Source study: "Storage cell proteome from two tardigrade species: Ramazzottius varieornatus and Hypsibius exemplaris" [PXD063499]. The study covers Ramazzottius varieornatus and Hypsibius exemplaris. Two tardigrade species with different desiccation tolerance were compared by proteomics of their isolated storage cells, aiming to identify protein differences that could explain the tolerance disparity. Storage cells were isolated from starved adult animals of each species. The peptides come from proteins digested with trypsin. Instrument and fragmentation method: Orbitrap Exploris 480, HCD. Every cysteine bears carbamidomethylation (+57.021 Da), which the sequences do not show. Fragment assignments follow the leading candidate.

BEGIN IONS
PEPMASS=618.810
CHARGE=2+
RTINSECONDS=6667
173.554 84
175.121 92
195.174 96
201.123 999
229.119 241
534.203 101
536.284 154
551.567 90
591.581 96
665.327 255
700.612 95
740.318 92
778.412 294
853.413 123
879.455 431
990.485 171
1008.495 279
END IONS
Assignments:
y1+ 175.121
a2+ 201.123
b2+ 229.119
y4+ 536.284
y5+ 665.327
y6+ 778.412
y7+ 879.455
y8-H2O+ 990.485
y8+ 1008.495
Possible peptides:
- DIETIEDFVR (0.99)
Chemical formula: C54H85N13O20
Theoretical neutral mass: 1235.6034 Da
Matched intensity: 79%
Bond coverage: 6 of 9
From protein: Vitellogenin domain-containing protein (RvY_01091-1, A0A1D1UL60)
Position in protein: 2562-2571
Taxon: Ramazzottius varieornatus
Observed mass: 1235.605 Da
Specificity: one end was not made by the enzyme